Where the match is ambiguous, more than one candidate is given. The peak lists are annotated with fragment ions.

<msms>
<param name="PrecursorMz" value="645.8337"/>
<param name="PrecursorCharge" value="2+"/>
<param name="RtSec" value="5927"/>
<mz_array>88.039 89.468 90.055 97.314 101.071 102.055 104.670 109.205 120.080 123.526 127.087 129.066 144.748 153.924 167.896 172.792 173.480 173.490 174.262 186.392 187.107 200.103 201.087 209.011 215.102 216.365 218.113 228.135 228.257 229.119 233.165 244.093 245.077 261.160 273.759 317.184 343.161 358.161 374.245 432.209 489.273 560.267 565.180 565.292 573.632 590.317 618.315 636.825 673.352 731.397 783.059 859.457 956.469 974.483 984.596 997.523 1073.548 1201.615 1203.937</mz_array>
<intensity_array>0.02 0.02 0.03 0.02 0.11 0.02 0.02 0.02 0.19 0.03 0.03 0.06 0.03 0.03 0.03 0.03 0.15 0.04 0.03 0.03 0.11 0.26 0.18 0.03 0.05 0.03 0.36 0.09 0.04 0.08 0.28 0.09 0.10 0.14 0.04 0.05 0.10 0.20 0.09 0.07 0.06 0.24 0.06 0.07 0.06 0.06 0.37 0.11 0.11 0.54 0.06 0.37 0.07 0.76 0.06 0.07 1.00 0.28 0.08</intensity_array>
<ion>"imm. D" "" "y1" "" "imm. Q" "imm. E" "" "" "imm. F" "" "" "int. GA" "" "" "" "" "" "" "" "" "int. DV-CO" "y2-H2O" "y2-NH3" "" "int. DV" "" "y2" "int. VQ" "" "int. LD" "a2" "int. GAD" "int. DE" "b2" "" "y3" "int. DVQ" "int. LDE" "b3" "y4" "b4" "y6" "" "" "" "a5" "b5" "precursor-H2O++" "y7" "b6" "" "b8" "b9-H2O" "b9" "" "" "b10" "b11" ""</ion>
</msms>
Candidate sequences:
1) FILDEIGADVQA (prob. 0.99)
Elemental formula: C58H91N13O20 | Calculated monoisotopic mass: 1289.6503 Da | Mass error: +1.9 ppm | Matched intensity: 85% | Cleavages seen: 9 of 11 | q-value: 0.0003 | Taxon: Homo sapiens

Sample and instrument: In terms of species, the sample is from Homo sapiens. Recorded for this sample: run type: fraction series; strain: SK-N-MC expressing HLA-A*02:01; material: cells; health: Ewing sarcoma; treatment: untreated; extract: HLA class I peptides (bb7.2 immunoprecipitation); fraction: 3. The analysis was done without digesting the sample with a protease. Acquisition instrument: Orbitrap Fusion.